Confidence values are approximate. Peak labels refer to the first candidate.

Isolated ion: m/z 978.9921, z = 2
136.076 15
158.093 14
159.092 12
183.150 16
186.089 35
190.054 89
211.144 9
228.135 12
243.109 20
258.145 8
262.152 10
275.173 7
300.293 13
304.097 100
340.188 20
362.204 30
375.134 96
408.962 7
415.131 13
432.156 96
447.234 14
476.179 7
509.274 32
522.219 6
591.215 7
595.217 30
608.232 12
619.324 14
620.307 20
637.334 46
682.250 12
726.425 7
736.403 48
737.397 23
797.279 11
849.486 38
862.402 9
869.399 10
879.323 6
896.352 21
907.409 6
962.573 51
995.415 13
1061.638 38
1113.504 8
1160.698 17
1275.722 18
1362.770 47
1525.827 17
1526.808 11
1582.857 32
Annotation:
m/z 275.173: y2
m/z 362.204: y3
m/z 509.274: y4
m/z 637.334: y5
m/z 736.403: y6
m/z 849.486: y7
m/z 962.573: y8
m/z 1061.638: y9
m/z 1160.698: y10
m/z 1275.722: y11
m/z 1362.770: y12
m/z 1525.827: y13
m/z 1582.857: y14
m/z 190.054: b1
m/z 304.097: b2
m/z 375.134: b3
m/z 432.156: b4
m/z 595.217: b5
m/z 682.250: b6
m/z 797.279: b7
m/z 896.352: b8
m/z 995.415: b9
m/z 258.145: y2-NH3
m/z 619.324: y5-H2O
m/z 620.307: y5-NH3
m/z 415.131: b4-NH3
m/z 879.323: b8-NH3
m/z 158.093: internal-NA-CO
m/z 186.089: internal-NA
m/z 228.135: internal-VQ
m/z 243.109: internal-NAG
m/z 136.076: immonium Y
Proposed peptide: (+42.01)-M(+15.99)NAGYSDVVLLVQFSQK
Confidence: almost certain
Lower-ranked matches: n/a
PTMs: acetylation on the N-terminus and oxidation on M1
Chemical formula: C87H137N21O28S
Matched intensity: 84%
Bond coverage: 15 of 16
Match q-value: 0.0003
Taxon: Plasmodium falciparum
Measured neutral mass: 1955.970 Da
Order not shown by the fragments: Q16-K17

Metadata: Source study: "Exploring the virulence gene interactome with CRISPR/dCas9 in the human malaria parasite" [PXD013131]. Taxon: Plasmodium falciparum 3D7. Peptides were produced with trypsin as the protease. The peptide ions were fragmented by HCD; the mass spectrometer was Q Exactive HF-X.